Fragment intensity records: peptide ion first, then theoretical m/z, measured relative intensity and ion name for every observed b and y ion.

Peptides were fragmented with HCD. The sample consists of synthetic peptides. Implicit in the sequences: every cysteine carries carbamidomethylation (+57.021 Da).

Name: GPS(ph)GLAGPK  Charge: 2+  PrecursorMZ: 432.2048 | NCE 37
147.113,25 y1
155.081,55 b2
243.158,2 y5++
244.166,88 y2
301.187,100 y3
322.080,5 b3
372.224,87 y4
403.694,15 y8++
485.308,15 y5
542.330,49 y6
709.328,9 y7

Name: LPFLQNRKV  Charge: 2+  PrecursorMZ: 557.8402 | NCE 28
211.144,10 b2
246.181,1 y2
358.213,9 b3
379.238,2 y6++
452.772,13 y7++
471.297,2 b4
499.301,9 b8++
501.298,100 y8++
516.325,7 y4
599.355,2 b5
644.384,16 y5
757.468,19 y6
904.536,28 y7
1001.589,7 y8

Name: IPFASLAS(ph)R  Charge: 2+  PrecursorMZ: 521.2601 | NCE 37
175.119,44 y1
211.144,100 b2
358.213,25 b3
429.250,26 b4
613.271,16 y5
684.308,19 y6
928.429,9 y8

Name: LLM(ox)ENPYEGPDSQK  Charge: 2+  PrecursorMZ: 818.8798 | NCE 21
147.113,7 y1
227.175,8 b2
275.171,5 y2
362.203,9 y3
374.211,18 b3
477.230,1 y4
503.253,17 b4
567.757,1 y10++
574.283,10 y5
617.296,49 b5
631.305,58 y6
705.796,61 y12++
714.349,3 b6
760.347,20 y7
762.338,14 y13++
877.412,8 b7
923.411,7 y8
1006.455,21 b8
1020.463,100 y9
1063.476,4 b9
1134.506,23 y10
1263.549,22 y11
1275.556,4 b11
1362.588,2 b12
1410.584,8 y12
1490.647,2 b13

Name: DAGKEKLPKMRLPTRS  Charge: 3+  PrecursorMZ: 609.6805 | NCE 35
106.050,13 y1
187.071,23 b2
244.093,5 b3
262.151,1 y2
315.166,6 b6++
372.188,5 b4
430.742,1 y7++
460.251,8 y4
494.790,1 y8++
501.230,13 b5
543.316,56 y9++
549.802,1 b10++
573.336,7 y5
599.858,40 y10++
627.853,2 b11++
629.325,2 b6
663.906,70 y11++
728.427,100 y12++
729.437,36 y6
742.409,5 b7
792.474,7 y13++
820.985,18 y14++

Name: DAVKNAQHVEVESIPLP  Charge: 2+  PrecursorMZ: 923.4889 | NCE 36
116.071,57 y1
187.071,33 b2
229.155,18 y2
286.140,17 b3
326.207,46 y3
432.720,41 b8++
482.254,29 b9++
546.775,100 b10++
596.309,50 b11++
660.831,33 b12++
704.347,25 b13++
727.373,26 b7
809.415,19 b15++
864.432,18 b8
963.501,43 b9
1092.543,33 b10

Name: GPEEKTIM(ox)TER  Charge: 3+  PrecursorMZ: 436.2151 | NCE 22
155.081,28 b2
175.119,2 y1
276.626,4 y4++
284.124,7 b3
304.162,1 y2
333.168,2 y5++
378.200,2 b7++
405.209,13 y3
413.167,2 b4
447.739,14 y7++
451.718,2 b8++
512.261,37 y8++
541.262,1 b5
552.245,16 y4
576.782,100 y9++
625.308,3 y10++
642.309,4 b6
665.329,3 y5
755.393,2 b7
766.376,5 y6

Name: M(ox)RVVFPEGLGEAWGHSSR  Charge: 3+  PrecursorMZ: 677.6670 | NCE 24
175.119,12 y1
243.625,8 y4++
262.151,10 y2
349.183,17 y3
365.175,34 y6++
373.705,7 b6++
400.694,32 y7++
438.226,10 b7++
466.737,34 b8++
486.242,27 y4
493.726,44 y9++
502.281,22 b4
523.279,29 b9++
543.263,85 y5
550.268,15 y10++
551.789,32 b10++
578.778,36 y11++
616.311,41 b11++
649.349,100 b5
651.829,39 b12++
691.826,31 y13++
729.343,85 y6
744.869,15 b13++
773.380,29 b14++
800.380,58 y7
841.909,22 b15++
875.444,24 b7
885.425,27 b16++
928.941,12 b17++
929.422,22 y8
932.466,59 b8
942.479,10 y17++
986.444,63 y9
1045.550,27 b9
1102.571,10 b10
1156.549,10 y11
1231.614,7 b11
1302.651,22 b12

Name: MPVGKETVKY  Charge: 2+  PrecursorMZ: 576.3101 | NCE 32
182.081,10 y1
229.101,16 b2
310.176,36 y2
328.169,30 b3
385.190,4 b4
409.245,3 y3
412.729,4 y7++
462.263,8 y8++
485.773,16 b9++
510.292,6 y4
510.790,100 y9++
513.285,5 b5
639.335,7 y5
642.328,4 b6
767.430,4 y6
824.451,50 y7
842.444,18 b8
923.520,28 y8
970.539,1 b9
1020.572,30 y9